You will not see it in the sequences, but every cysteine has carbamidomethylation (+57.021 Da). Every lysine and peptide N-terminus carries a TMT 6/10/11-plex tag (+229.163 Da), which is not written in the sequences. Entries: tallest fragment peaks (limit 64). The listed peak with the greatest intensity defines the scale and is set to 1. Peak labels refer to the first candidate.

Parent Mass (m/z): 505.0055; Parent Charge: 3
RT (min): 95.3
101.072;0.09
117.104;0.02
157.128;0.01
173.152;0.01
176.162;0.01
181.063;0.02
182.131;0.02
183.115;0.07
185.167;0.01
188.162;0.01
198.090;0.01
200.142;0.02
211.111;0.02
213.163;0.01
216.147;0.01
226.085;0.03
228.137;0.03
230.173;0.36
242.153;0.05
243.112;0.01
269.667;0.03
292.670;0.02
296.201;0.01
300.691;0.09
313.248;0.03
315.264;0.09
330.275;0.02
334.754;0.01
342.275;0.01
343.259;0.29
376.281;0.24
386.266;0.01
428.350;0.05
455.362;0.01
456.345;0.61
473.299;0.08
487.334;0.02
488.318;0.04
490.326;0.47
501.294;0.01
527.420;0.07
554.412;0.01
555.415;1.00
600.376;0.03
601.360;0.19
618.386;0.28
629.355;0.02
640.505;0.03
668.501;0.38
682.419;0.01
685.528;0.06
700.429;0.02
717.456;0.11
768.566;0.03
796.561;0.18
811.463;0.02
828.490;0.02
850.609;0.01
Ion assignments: 555.415 b3 | 456.345 b2 | 490.326 y2 | 668.501 b4 | 230.173 whole tag | 343.259 b1 | 618.386 y3 | 376.281 y1 | 601.360 y3-NH3 | 796.561 b5 | 717.456 y4 | 101.072 Imm-Q | 315.264 a1 | 473.299 y2-NH3 | 527.420 a3 | 242.153 int LQ | 428.350 a2 | 228.137 int QV | 768.566 a5 | 600.376 y3-H2O | 640.505 a4 | 200.142 int QV-CO | 828.490 y5-NH3 | 700.429 y4-NH3 | 213.163 int IV | 243.112 int QN | 185.167 int IV-CO
Putative IDs: {"IIVLQVQNK": 0.99}
Elemental formula: C64[13C]8H127N15[15N]2O17
Explained intensity: 87%
Bond coverage: 8 of 8
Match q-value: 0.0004
Protein's organism: Desulfitobacterium hafniense
Residues whose order the peaks leave open: none

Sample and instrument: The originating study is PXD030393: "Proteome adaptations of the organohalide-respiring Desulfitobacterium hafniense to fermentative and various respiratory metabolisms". Sample: Desulfitobacterium hafniense DCB-2. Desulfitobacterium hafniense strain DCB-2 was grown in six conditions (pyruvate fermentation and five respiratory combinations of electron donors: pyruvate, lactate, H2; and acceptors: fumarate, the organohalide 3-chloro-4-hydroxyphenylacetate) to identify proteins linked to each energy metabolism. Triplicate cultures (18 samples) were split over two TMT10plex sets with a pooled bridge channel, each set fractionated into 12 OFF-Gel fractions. Protein cleavage by trypsin. Measured on Orbitrap Fusion Lumos (HCD).